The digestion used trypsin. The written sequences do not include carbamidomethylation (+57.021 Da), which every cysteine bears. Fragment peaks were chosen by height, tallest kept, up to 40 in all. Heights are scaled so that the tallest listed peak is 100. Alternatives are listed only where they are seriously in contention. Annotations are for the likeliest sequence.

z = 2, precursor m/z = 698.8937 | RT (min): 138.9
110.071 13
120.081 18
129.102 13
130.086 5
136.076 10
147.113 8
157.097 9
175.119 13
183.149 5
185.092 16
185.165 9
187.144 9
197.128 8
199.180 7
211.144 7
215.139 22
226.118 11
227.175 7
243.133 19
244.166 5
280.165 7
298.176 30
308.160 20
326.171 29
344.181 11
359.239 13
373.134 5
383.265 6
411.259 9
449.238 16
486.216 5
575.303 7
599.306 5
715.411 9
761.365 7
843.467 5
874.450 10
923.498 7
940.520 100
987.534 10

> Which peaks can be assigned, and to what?
175.119	y(1) +R
359.239	y(3) +LA
715.411	y(6) +LQD
843.467	y(7) +Q
940.520	y(8) +P
243.133	b(2) +EL
344.181	b(3) +T
923.498	y(8)-NH3
326.171	b(3)-H2O
215.139	a(2)
183.149	IP-CO internal
211.144	IP internal
226.118	PQ internal

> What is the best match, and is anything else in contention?
ELTIPQLQDLAR (99%)

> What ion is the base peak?
It is y(8) at m/z 940.520: the last 8 residues (PQLQDLAR), charge 1+.

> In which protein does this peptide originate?
Putative prefoldin subunit (A0A3Q0KHP7), residues 10 to 21.

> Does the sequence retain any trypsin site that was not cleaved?
Missed cleavages: none.